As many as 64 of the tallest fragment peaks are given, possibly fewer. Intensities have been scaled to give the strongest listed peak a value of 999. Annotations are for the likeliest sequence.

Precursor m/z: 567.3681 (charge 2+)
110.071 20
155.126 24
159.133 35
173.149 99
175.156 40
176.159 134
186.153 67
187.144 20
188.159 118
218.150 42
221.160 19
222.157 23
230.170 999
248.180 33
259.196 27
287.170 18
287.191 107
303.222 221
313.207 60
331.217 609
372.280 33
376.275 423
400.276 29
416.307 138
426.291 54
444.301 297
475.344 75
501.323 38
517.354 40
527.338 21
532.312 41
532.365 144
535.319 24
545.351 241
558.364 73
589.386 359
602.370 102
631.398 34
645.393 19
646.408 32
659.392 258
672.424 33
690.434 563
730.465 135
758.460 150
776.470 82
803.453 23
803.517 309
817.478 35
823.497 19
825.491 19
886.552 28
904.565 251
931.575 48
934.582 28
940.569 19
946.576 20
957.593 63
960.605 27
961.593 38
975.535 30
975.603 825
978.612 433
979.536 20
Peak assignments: 230.170 intact tag | 303.222 a1 | 331.217 b1 | 376.275 y1 | 416.307 a2 | 426.291 b2-H2O | 444.301 b2 | 475.344 y2 | 517.354 a3 | 527.338 b3-H2O | 532.365 y3 | 545.351 b3 | 558.364 prec-H2O++ | 589.386 y4 | 602.370 b4 | 631.398 a5 | 659.392 b5 | 672.424 y5-H2O | 690.434 y5 | 730.465 a6 | 758.460 b6 | 803.517 y6
Proposed peptide: [+229.1629]-TITGGVK[+229.1629]
Confidence in the match: secure, 99%
Mods: a TMT 6/10/11-plex tag on the N-terminus and a TMT 6/10/11-plex tag on K7
Monoisotopic mass: 1132.7222 Da
Precursor mass error: -0.4 ppm
Matched intensity: 63%
Backbone bonds with an ion: 6 of 6
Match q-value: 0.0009
From protein: 39 kDa FK506-binding nuclear protein (Fkbp39, P54397)
Protein positions: 248-254
Organism: Drosophila melanogaster
Order not fixed by the main ion series: none

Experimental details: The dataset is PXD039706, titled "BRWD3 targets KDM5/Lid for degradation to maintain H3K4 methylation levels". The analysed material came from Drosophila melanogaster. Sample details: material: embryos; time: 18-24 h after egg laying; extract: anti-HA immunoprecipitation; mixed conditions: BRWD3-HA IP and Oregon-R control IP, 3 replicates each. enzyme=trypsin. Fragmentation was carried out by HCD, with Orbitrap Fusion as the instrument.